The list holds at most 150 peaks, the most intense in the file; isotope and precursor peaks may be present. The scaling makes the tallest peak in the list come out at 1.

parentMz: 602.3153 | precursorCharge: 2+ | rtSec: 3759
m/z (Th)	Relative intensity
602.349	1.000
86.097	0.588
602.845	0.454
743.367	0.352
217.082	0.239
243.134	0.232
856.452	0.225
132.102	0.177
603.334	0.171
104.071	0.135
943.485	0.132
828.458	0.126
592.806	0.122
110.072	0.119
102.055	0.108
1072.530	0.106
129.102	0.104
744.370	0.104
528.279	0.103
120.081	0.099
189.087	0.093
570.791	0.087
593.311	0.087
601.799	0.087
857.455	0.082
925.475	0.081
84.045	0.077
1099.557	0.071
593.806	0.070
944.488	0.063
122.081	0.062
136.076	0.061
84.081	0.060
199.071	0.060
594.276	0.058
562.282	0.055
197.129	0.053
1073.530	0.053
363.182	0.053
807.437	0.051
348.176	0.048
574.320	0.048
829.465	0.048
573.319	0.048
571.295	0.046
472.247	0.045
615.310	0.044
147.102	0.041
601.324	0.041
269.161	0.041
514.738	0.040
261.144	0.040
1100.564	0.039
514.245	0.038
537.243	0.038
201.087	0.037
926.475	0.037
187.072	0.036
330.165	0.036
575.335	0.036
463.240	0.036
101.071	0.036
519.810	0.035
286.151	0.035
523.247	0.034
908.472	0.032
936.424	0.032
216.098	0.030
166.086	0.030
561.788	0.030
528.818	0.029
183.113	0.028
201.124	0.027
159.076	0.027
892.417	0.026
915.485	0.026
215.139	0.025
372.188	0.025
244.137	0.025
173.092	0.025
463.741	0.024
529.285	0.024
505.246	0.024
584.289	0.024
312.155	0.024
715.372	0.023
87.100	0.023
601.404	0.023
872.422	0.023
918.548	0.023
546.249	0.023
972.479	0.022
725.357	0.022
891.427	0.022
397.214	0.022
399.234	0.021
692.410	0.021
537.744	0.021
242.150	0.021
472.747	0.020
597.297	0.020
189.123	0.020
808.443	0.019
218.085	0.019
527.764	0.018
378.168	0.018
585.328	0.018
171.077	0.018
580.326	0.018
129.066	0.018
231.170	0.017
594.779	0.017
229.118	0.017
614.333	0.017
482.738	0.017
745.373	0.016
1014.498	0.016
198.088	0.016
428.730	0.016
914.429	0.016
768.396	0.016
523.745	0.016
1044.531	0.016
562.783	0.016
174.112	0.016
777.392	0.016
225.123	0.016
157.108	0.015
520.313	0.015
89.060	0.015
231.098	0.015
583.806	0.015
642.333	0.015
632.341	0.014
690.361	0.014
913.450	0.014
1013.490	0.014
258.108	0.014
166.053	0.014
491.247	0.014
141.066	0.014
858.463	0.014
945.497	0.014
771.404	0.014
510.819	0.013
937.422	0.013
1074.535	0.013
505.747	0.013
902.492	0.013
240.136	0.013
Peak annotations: 132.102 [y1], 261.144 [y2], 348.176 [y3], 286.151 [b2], 399.234 [b3], 528.279 [b4], 615.310 [b5], 743.367 [b6], 372.188 [b6(2+)], 856.452 [b7], 428.730 [b7(2+)], 943.485 [b8], 472.247 [b8(2+)], 1072.530 [b9], 243.134 [y2-H2O], 330.165 [y3-H2O], 597.297 [b5-H2O], 725.357 [b6-H2O], 363.182 [b6-H2O(2+)], 925.475 [b8-H2O], 463.240 [b8-H2O(2+)], 527.764 [b9-H2O(2+)], 715.372 [a6], 828.458 [a7], 915.485 [a8], 1044.531 [a9], 183.113 [internal IS-H2O], 189.087 [internal ES-CO], 198.088 [internal SQ-H2O], 199.071 [internal ES-H2O], 201.124 [internal IS], 216.098 [internal SQ], 217.082 [internal ES], 242.150 [internal QI], 84.045 [imm(E-H2O)], 86.097 [imm(L/I)], 101.071 [imm(Q)], 102.055 [imm(E)], 87.100 [imm(L/I) iso1], 218.085 [internal ES iso1], 244.137 [y2-H2O iso1], 463.741 [b8-H2O(2+) iso1], 472.747 [b8(2+) iso1], 529.285 [b4 iso1], 744.370 [b6 iso1], 745.373 [b6 iso2], 829.465 [a7 iso1], 857.455 [b7 iso1], 858.463 [b7 iso2], 926.475 [b8-H2O iso1], 944.488 [b8 iso1], 945.497 [b8 iso2], 1073.530 [b9 iso1], 1074.535 [b9 iso2]
Best hit: RELESQISEL, probability 99%
Chemical formula: C50H86N14O20; Monoisotopic mass: 1202.6143 Da; Explained intensity: 45%; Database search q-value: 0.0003; Protein match: Myosin-9 (MYH9, P35579); Location: 1107-1116; Protein's organism: Homo sapiens; Order not fixed by the main ion series: R1-E2

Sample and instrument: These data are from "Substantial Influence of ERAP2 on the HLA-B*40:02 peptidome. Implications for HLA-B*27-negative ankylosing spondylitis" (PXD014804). Sampled organism(s): Homo sapiens. Experimental condition: strain: HMy2.C1R transfected with HLA-B*40:02; material: B lymphoblastoid cells; extract: HLA class I-bound peptides (W6/32 immunoaffinity, acid elution). The peptides were measured without protease digestion. The spectra come from Q Exactive, and fragmentation was by HCD.